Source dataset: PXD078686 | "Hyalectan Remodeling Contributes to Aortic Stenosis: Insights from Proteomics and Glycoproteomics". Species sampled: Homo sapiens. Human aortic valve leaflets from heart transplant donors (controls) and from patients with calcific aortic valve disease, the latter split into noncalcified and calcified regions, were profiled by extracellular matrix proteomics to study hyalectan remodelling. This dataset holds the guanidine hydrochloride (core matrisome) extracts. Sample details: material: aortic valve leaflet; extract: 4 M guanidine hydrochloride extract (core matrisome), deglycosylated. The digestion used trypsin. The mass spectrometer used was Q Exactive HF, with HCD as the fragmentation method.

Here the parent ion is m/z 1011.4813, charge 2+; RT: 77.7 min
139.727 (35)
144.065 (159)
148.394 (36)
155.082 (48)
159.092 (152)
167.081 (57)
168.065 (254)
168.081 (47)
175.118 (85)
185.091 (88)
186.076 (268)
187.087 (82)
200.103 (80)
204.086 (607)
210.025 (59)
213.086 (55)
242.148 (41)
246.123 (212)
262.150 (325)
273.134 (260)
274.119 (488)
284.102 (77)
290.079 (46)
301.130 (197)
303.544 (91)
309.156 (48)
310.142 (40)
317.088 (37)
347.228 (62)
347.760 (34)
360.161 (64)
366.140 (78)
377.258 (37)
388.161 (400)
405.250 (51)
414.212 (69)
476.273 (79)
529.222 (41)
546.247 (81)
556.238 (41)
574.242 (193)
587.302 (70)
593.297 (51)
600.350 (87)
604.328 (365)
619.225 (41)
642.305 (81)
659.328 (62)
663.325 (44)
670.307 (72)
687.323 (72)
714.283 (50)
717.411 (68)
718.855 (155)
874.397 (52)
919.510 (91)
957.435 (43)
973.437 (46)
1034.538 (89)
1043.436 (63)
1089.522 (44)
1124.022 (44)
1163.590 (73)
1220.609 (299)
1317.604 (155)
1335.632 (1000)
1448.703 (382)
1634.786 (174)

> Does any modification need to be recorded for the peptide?
Yes (deamidation on N6).

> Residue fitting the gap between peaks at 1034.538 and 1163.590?
The match is glutamate (E): gap 129.052, residue mass 129.043.

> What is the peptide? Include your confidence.
SWNWLN(deam)GEDTTIQETVK (very strong)

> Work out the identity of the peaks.
159.092 immonium W, 242.148 int. IQ, 246.123 a2, 273.134 int. WN-CO, 274.119 b2, 301.130 int. WN, 347.228 y3, 360.161 a3, 388.161 b3, 414.212 int. NWL, 476.273 y4, 546.247 a4, 556.238 b4-H2O, 574.242 b4, 587.302 y5-NH3, 604.328 y5, 659.328 a5, 670.307 b5-NH3, 687.323 b5, 717.411 y6, 919.510 y8, 1034.538 y9, 1163.590 y10, 1220.609 y11, 1317.604 y12-H2O, 1335.632 y12, 1448.703 y13, 1634.786 y14

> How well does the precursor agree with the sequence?
By calculation the m/z is 1011.4762, which means an error of +5.1 ppm.